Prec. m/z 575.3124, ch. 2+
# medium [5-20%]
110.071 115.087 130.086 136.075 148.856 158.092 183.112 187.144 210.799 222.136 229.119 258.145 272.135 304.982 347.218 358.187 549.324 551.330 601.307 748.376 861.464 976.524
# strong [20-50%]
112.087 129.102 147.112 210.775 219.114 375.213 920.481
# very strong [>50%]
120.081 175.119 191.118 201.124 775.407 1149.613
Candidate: AFRPEFINR
Confidence: 99%
Molecular formula: C53H80N16O13 | Monoisotopic mass: 1148.6091 Da | Error: +1.0 ppm | Species: Bacillus subtilis | Stretches of unproven order: A1-F2, P4-E5
Peaks accounted for:
* 775.407 = y6
* 120.081 = immonium F
* 1149.613 = p
* 191.118 = a2
* 175.119 = y1
* 375.213 = b3
* 112.087 = immonium R-NH3
* 219.114 = b2
* 748.376 = b6
* 272.135 = y2-NH3
* 549.324 = y4
* 158.092 = y1-NH3
* 861.464 = b7
* 601.307 = b5
* 358.187 = b3-NH3
* 347.218 = a3

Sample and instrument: The analysed material came from Bacillus subtilis subsp. subtilis str. 168. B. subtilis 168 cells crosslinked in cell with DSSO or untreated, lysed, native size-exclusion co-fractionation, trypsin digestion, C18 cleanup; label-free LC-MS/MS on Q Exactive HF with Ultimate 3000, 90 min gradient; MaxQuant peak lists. Recorded for this sample: strain: 168. The protease used was trypsin.